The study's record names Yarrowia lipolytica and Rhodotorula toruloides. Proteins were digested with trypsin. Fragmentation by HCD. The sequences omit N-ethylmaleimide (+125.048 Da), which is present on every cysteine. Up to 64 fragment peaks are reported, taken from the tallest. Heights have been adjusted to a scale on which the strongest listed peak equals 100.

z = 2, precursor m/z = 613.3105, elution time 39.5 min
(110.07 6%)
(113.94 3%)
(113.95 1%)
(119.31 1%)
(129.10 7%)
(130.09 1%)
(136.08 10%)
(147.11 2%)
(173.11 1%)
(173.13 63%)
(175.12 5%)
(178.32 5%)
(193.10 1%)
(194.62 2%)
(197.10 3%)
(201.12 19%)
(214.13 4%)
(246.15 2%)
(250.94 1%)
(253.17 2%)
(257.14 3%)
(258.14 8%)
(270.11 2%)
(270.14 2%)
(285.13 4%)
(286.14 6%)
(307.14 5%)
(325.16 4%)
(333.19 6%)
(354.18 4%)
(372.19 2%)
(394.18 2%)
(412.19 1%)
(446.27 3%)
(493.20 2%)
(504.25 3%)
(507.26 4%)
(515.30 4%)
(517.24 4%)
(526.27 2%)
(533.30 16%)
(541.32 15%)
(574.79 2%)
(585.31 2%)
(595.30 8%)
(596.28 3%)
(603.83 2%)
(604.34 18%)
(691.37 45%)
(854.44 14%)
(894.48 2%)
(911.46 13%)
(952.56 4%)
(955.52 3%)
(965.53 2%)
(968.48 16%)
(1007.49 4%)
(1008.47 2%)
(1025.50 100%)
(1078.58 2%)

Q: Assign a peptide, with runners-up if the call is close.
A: SLGGGYSASLSAR
Confidence: 0.99
Other contenders: n/a

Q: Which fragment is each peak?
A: 136.08 immonium Y, 173.13 a2+, 175.12 y1+, 201.12 b2+, 246.15 y2+, 258.14 b3+, 333.19 y3+, 354.18 b5-H2O+, 372.19 b5+, 446.27 y4+, 504.25 y11-H2O++, 517.24 b6-H2O+, 533.30 y5+, 604.34 y6+, 691.37 y7+, 854.44 y8+, 911.46 y9+, 968.48 y10+, 1007.49 y11-H2O+, 1008.47 y11-NH3+, 1025.50 y11+

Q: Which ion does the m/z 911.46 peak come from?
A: m/z 911.46 is due to y9+, that is, the last 9 residues (GYSASLSAR), charge 1+.